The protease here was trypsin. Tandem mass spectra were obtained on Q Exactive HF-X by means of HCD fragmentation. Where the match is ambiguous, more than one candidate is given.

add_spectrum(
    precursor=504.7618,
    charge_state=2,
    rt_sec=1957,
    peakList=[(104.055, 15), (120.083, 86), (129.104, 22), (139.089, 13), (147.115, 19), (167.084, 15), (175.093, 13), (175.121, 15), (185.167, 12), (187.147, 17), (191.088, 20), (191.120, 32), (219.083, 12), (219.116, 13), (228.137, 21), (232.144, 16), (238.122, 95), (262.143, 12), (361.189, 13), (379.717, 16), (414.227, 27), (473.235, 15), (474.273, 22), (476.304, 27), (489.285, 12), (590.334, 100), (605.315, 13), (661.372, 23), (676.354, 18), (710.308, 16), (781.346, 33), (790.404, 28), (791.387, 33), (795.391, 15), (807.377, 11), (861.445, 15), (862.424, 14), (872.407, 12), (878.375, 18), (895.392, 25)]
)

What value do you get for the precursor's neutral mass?
Neutral mass: 1007.509 Da; formula: (m/z − 1.00728) × 2.

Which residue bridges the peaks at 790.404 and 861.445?
The spacing of 71.041 matches alanine (A), whose residue mass is 71.037.

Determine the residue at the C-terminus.
K (lysine).

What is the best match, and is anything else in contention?
* FAGTELQDK	99%

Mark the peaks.
120.083 immonium F
129.104 y1-H2O
147.115 y1
191.120 a2
219.116 b2
262.143 y2
790.404 y7
861.445 y8
Probable co-eluting peptide: M(ox)ADAMIEGR, 2+, precursor 505.23. Ions: y1 175.121, b2 219.083, y2 232.144, y3 361.189, y4 474.273, y5 605.315, y6 676.354, y7 791.387, y8 862.424